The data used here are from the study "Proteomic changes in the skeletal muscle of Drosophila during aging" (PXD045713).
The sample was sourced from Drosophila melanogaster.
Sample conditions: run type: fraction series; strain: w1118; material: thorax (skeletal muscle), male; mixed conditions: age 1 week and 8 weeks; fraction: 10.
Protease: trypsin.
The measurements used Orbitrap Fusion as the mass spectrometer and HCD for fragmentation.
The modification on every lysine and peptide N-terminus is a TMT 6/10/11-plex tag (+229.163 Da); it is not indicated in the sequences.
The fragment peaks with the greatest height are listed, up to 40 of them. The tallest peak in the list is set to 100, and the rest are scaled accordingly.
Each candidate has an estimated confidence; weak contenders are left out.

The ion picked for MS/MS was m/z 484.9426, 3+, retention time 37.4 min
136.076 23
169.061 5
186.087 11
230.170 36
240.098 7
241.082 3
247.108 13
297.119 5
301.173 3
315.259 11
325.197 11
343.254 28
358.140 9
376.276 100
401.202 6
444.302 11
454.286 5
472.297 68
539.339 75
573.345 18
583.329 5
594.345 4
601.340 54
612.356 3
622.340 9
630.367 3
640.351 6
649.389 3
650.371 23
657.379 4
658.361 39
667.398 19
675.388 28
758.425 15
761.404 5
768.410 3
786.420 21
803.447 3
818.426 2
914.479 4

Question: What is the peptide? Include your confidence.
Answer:
* LEEGQQYK (confidence 0.99)

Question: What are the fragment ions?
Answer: immonium Y 136.076, int GQ 186.087, intact tag 230.170, a1+ 315.259, b1+ 343.254, y1+ 376.276, a2+ 444.302, b2-H2O+ 454.286, b2+ 472.297, y2+ 539.339, a3+ 573.345, b3-H2O+ 583.329, b3+ 601.340, a4+ 630.367, b4-H2O+ 640.351, y3-H2O+ 649.389, y3-NH3+ 650.371, b4+ 658.361, y3+ 667.398, a5+ 758.425, b5-H2O+ 768.410, b5+ 786.420, b6+ 914.479

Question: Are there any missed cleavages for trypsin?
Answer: No.